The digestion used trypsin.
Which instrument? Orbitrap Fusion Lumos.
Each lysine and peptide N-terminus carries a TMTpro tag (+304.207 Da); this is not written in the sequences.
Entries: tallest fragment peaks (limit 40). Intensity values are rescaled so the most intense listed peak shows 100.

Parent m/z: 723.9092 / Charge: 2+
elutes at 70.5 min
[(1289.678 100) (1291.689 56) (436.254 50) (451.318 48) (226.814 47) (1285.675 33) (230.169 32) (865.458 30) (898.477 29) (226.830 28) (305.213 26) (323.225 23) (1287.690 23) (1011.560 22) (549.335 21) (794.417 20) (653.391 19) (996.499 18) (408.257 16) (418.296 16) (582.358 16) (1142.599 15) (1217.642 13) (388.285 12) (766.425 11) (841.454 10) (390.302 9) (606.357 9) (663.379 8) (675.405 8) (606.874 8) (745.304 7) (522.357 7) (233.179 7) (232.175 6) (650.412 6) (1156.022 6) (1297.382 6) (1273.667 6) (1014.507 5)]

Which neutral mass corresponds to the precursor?
Mass (neutral) 1445.804 Da, computed as (m/z − 1.00728) × 2.

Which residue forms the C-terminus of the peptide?
It is lysine (K).

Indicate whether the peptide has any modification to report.
Modifications to report: none.

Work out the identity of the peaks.
  451.318 y1
  582.358 y2
  653.391 y3
  841.454 y5
  898.477 y6
  1011.560 y7
  436.254 b1
  549.335 b2
  606.357 b3
  663.379 b4
  794.417 b5
  865.458 b6
  996.499 b7
  766.425 y4-H2O
  408.257 a1
  305.213 tag ion

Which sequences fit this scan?
MLGGMAMK
ID confidence: 99%